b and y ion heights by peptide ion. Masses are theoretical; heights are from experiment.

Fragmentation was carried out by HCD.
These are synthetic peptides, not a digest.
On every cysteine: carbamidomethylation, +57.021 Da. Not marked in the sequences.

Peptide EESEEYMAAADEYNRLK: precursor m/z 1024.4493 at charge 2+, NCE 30
147.113 : 4.1 y1
259.092 : 24.5 b2
260.197 : 1.7 y2
346.124 : 40.4 b3
416.298 : 5.7 y3
475.167 : 12.6 b4
530.341 : 10.6 y4
575.796 : 4.7 y10++
604.210 : 14.3 b5
641.316 : 5.3 y11++
693.404 : 18.5 y5
722.848 : 14.0 y12++
767.273 : 12.3 b6
787.369 : 8.6 y13++
822.447 : 49.1 y6
851.891 : 4.5 y14++
895.407 : 16.8 y15++
898.313 : 5.8 b7
937.474 : 38.2 y7
959.928 : 3.6 y16++
969.351 : 4.9 b8
1008.511 : 71.2 y8
1040.388 : 3.5 b9
1079.548 : 88.3 y9
1150.585 : 100.0 y10
1281.626 : 73.3 y11
1444.689 : 42.7 y12
1573.732 : 13.0 y13
1702.774 : 1.5 y14
1789.806 : 1.9 y15

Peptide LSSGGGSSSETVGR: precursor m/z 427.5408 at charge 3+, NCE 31
175.119 : 24.1 y1
201.123 : 12.3 b2
216.632 : 6.3 y4++
232.140 : 61.2 y2
331.209 : 47.5 y3
432.257 : 100.0 y4
561.299 : 32.4 y5
648.331 : 25.8 y6
735.363 : 8.9 y7

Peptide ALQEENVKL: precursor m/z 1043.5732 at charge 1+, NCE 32
185.128 : 18.6 b2
260.197 : 42.4 y2
313.187 : 57.7 b3
359.265 : 11.0 y3
442.230 : 54.0 b4
473.308 : 43.7 y4
571.272 : 59.8 b5
602.351 : 27.7 y5
685.315 : 72.1 b6
731.393 : 22.8 y6
784.384 : 100.0 b7
859.452 : 14.2 y7
972.536 : 4.2 y8